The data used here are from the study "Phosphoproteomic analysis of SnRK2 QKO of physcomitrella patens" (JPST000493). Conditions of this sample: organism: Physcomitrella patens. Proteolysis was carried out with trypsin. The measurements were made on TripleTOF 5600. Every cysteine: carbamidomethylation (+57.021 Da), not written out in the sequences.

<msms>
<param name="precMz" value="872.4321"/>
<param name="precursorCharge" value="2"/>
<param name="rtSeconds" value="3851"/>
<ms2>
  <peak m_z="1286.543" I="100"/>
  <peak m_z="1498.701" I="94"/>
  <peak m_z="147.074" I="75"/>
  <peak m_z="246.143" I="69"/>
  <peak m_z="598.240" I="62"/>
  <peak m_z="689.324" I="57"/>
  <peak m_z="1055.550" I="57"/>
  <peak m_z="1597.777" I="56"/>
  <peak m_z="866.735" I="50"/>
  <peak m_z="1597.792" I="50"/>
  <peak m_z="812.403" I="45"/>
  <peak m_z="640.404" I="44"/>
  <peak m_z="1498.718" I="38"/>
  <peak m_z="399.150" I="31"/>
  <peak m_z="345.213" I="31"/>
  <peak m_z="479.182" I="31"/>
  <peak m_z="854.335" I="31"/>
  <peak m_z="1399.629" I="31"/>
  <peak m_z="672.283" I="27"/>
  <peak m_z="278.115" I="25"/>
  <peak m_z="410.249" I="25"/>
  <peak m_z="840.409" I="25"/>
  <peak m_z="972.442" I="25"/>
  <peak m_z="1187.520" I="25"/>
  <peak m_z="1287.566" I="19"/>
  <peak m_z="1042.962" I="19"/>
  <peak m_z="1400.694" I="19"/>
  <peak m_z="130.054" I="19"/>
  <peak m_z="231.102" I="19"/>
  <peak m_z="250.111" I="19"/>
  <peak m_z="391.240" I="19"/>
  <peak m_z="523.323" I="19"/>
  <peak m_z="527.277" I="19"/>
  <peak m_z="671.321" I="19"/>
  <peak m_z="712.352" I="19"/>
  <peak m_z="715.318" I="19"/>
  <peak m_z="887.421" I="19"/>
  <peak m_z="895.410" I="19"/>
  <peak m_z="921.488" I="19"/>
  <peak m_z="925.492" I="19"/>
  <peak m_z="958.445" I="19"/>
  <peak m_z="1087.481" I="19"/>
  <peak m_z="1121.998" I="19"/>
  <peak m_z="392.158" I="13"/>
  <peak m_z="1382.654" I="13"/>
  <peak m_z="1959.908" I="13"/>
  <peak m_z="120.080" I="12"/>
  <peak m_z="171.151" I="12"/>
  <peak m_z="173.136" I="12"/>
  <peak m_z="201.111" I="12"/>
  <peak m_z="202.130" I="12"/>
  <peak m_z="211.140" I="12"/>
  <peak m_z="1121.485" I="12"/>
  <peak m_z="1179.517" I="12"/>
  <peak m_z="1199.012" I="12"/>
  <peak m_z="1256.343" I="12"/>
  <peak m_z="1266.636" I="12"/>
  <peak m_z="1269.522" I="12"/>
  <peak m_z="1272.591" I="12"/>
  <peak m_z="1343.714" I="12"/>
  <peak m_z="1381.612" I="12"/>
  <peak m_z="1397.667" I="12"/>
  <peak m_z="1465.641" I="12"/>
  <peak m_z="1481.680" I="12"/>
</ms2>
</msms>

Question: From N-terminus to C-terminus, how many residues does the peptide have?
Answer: 16 residues in total.

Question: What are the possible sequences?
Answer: NYNSPLPDADAQIVVQ (0.99)

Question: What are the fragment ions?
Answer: 147.074 [y1]; 246.143 [y2]; 278.115 [b2]; 345.213 [y3]; 392.158 [b3]; 399.150 [internal-PDAD]; 479.182 [b4]; 671.321 [b6-H2O]; 689.324 [b6]; 972.442 [b9]; 1055.550 [y10]; 1087.481 [b10]; 1269.522 [b12-NH3]; 1286.543 [b12]; 1381.612 [b13-H2O]; 1399.629 [b13]; 1481.680 [b14-NH3]; 1498.718 [b14]; 1597.792 [b15]

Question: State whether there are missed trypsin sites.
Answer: No site was missed.

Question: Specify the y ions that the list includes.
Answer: y1, y2, y3 and y10.

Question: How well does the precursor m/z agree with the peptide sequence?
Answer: The error is +1.2 ppm, given a calculated m/z of 872.4310.